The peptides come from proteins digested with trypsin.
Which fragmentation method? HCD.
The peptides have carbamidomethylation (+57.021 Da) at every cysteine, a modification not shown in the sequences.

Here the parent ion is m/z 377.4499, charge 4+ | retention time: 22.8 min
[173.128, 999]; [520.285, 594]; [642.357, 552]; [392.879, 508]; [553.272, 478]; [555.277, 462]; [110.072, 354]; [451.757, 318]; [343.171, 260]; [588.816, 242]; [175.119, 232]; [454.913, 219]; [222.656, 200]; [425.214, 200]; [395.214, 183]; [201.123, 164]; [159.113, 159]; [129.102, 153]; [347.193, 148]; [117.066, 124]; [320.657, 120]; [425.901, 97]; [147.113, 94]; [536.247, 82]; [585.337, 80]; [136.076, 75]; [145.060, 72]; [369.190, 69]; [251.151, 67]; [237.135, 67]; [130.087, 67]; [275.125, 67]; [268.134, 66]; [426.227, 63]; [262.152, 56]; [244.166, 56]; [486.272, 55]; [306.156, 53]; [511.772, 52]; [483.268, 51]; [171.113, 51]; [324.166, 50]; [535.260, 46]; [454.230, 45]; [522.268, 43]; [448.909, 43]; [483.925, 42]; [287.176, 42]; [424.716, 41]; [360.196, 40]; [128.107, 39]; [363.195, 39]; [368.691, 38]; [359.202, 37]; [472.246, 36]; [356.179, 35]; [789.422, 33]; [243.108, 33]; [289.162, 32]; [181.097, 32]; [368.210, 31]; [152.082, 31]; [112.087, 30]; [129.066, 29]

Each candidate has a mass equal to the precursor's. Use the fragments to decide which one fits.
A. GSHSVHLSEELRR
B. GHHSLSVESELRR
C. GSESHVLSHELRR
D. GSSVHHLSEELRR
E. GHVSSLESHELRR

Option D: GSSVHHLSEELRR. Matched b and y ions by option: 11 for A, 6 for B, 6 for C, 14 for D and 6 for E.

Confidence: near certain
Peak annotations:
y8++ 520.285
y9+++ 392.879
imm H 110.072
y7++ 451.757
y9++ 588.816
y1 175.119
y11+++ 454.913
y3++ 222.656
y6++ 395.214
y8+++ 347.193
a2 117.066
y10+++ 425.901
b2 145.060
int SVH-H2O 306.156
y8-NH3++ 511.772
int SVH 324.166
y12+++ 483.925
y4++ 287.176
y12++++ 363.195
y6 789.422
imm R-NH3 112.087